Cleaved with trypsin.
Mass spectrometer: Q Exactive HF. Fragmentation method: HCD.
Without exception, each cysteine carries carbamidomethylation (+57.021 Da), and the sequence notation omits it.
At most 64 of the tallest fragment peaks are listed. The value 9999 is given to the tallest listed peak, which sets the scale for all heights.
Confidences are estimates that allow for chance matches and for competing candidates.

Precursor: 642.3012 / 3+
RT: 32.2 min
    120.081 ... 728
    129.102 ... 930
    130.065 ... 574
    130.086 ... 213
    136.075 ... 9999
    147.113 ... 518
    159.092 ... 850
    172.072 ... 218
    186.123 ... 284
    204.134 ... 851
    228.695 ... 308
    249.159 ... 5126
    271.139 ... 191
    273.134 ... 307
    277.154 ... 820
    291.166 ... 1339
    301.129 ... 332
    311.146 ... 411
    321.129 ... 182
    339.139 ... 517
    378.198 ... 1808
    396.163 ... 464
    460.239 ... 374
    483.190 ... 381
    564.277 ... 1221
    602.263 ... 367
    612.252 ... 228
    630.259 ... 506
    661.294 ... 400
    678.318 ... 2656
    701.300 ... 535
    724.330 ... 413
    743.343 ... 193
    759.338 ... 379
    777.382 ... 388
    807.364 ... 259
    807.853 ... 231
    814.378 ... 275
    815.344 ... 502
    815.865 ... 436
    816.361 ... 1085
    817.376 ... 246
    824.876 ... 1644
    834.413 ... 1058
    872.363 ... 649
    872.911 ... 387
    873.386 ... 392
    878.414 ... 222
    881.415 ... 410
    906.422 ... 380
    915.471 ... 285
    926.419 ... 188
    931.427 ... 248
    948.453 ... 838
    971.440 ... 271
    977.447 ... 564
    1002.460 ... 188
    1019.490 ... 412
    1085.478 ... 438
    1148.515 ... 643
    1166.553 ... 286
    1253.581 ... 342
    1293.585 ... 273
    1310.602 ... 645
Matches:
1. YLGGSHGSFANGVNWSSGK | firm, 99%
Chemical formula: C85H121N25O27
Error: -2.4 ppm
Bond coverage: 16 of 18
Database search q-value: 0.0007
Observed mass: 1923.882 Da
Order taken from the database: G3-S5
Matched peaks: 147.113 -> y1 +K | 204.134 -> y2 +G | 291.166 -> y3 +S | 378.198 -> y4 +S | 564.277 -> y5 +W | 678.318 -> y6 +N | 777.382 -> y7 +V | 834.413 -> y8 +G | 948.453 -> y9 +N | 1019.490 -> y10 +A | 1166.553 -> y11 +F | 1253.581 -> y12 +S | 1310.602 -> y13 +G | 724.330 -> y14 2+ +H | 824.876 -> y17 2+ +GGS | 881.415 -> y18 2+ +L | 277.154 -> b2 +YL | 759.338 -> b8 | 906.422 -> b9 +F | 977.447 -> b10 +A | 1148.515 -> b12 +NG | 129.102 -> y1-H2O | 130.086 -> y1-NH3 | 186.123 -> y2-H2O | 661.294 -> y6-NH3 | 817.376 -> y8-NH3 | 931.427 -> y9-NH3 | 1002.460 -> y10-NH3 | 1293.585 -> y13-NH3 | 815.865 -> y17-H2O 2+ | 816.361 -> y17-NH3 2+ | 872.911 -> y18-NH3 2+ | 249.159 -> a2 | 878.414 -> a9 | 172.072 -> NG internal | 271.139 -> NGV internal | 273.134 -> NW-CO internal | 301.129 -> NW internal | 339.139 -> GGSH internal | 120.081 -> imm F | 136.075 -> imm Y | 159.092 -> imm W